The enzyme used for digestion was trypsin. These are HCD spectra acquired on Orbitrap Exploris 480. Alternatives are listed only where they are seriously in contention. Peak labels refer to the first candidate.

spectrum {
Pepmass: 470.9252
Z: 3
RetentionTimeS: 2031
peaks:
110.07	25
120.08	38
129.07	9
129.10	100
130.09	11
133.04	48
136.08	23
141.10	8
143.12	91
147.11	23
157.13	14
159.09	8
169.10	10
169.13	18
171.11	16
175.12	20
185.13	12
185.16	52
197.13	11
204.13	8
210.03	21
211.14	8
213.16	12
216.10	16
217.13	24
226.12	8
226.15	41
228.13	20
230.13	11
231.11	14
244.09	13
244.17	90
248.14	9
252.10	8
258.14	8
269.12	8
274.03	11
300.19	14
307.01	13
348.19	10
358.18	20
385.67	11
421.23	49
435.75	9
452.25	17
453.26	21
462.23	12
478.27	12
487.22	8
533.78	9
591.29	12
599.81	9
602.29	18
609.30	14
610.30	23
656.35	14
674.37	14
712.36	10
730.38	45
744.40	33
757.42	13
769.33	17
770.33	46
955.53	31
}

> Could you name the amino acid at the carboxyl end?
K, lysine.

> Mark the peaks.
y1 +K (147.11); y2 +P (244.17); y6 (730.38); y8 +PK (955.53); y8^2+ (478.27); y10^2+ +NE (599.81); y11^2+ +L (656.35); b2 +VL (213.16); y1-18 (129.10); y1-17 (130.09); y2-18 (226.15); y4-18 (452.25); y6-18 (712.36); y7-17^2+ (421.23); y9-18^2+ (533.78); y10-17^2+ (591.29); a2 (185.16); internal PYPE (487.22); imm(Y) (136.08)

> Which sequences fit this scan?
VLNEPKPYPEPK (near certain, 99%)

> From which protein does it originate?
Low-temperature-induced 65 kDa protein (PM39, K7LDT9, Glycine max), residues 230 to 241.

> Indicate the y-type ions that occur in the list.
y1, y2, y6, y8, y10 and y11.